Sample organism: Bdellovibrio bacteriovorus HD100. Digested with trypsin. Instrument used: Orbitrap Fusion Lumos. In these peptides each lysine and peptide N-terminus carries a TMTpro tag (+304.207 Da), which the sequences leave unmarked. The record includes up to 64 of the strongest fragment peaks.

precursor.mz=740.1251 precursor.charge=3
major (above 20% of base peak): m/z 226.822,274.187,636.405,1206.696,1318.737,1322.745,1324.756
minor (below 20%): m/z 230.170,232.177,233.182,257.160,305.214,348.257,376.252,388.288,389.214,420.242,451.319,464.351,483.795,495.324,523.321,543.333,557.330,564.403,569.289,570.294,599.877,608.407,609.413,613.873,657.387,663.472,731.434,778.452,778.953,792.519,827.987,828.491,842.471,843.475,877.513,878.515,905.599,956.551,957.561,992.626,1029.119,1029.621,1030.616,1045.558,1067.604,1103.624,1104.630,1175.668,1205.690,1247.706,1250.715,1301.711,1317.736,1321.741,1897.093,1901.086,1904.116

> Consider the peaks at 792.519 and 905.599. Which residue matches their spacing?
Peak-to-peak difference 113.080; matches leucine or isoleucine (L/I), residue mass 113.084.

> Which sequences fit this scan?
DKNFISLEVLK, 0.99

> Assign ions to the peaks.
* 305.21 = cleaved tag
* 420.24 = b1
* 451.32 = y1
* 483.80 = b3 2+
* 557.33 = b4 2+
* 564.40 = y2
* 613.87 = b5 2+
* 657.39 = b6 2+
* 663.47 = y3
* 778.45 = b8 2+
* 778.95 = b8 2+ 13C
* 792.52 = y4
* 827.99 = b9 2+
* 828.49 = b9 2+ 13C
* 905.60 = y5
* 992.63 = y6

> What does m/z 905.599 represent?
The peak at m/z 905.599 is assigned to y5, which represents the last 5 residues (LEVLK), charge 1+.

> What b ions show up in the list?
b1, b3, b4, b5, b6, b8 and b9.